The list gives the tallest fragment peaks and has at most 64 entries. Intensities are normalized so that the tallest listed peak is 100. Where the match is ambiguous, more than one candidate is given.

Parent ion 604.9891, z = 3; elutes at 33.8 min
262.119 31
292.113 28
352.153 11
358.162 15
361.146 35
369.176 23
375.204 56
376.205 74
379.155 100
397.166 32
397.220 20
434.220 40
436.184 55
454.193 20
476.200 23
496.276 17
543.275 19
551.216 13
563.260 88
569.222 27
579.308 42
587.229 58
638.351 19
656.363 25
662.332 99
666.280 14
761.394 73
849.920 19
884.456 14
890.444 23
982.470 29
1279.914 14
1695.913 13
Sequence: EVLNSIPGLEVVEMQR
Confidence in the match: 0.90
Precursor mass error: +0.2 ppm
Share of listed intensity explained: 38%
Backbone bonds with an ion: 7 of 15
From protein: Iron-sulfur cluster binding protein (MXAN_0286, Q1DFK7)
Species: Myxococcus xanthus
Observed mass: 1811.945 Da
Order not shown by the fragments: E1-S5, P7-L9, M14-R16
What each peak is: y(3) at 434.220 | PGLEV internal at 496.276 | b(5) at 543.275 | y(4) at 563.260 | y(10)++ at 579.308 | b(6)-H2O at 638.351 | b(6) at 656.363 | y(5) at 662.332 | y(6) at 761.394 | y(7) at 890.444

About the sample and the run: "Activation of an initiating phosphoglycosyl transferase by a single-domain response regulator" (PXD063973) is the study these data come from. Sample organism: Myxococcus xanthus DK 1622. Digestion of the proteins employed trypsin. The fragmentation method was HCD, and the measurements were made on Orbitrap Exploris 480.